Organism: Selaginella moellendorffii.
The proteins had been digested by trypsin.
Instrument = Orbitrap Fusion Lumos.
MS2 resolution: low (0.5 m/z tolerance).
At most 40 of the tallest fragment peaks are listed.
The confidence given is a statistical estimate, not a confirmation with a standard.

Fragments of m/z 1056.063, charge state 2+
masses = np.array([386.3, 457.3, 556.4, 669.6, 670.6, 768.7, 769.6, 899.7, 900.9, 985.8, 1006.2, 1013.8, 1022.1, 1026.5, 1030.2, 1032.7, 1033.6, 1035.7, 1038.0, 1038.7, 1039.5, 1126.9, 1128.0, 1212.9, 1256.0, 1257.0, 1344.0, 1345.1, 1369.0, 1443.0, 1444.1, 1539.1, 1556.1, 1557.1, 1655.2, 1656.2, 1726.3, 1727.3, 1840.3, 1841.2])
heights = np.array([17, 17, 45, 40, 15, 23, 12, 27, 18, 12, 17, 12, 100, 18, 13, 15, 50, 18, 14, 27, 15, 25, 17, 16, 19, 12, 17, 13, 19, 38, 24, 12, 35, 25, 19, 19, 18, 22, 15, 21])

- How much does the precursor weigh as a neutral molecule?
  Evaluating 2 × (m/z − 1.00728) gives 2110.111 Da.

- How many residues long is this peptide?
  20 residues long.

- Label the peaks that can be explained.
  556.4 = y5; 669.6 = y6; 1443.0 = b14; 1556.1 = b15; 899.7 = y8; 1126.9 = y10; 1557.1 = b15 M+1; 1444.1 = b14 M+1; 768.7 = y7; 1727.3 = b17 M+1; 1841.2 = b18 M+1; 1655.2 = b16; 1256.0 = y11; 1656.2 = b16 M+1; 1369.0 = y12; 1726.3 = b17; 900.9 = y8 M+1; 457.3 = y4; 1344.0 = b13; 386.3 = y3; 1128.0 = y10 M+1; 1212.9 = b12; 670.6 = y6 M+1; 1840.3 = b18; 1345.1 = b13 M+1; 769.6 = y7 M+1; 1539.1 = b15-17; 985.8 = b10; 1257.0 = y11 M+1

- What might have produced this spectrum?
  AGELTAAELENLMVIVANPR
Match probability: 99%

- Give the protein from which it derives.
  Ribosomal protein S18 (SELMODRAFT_267619, D8RPT9), residues 56 to 75 (other genes whose proteins hold it: 1).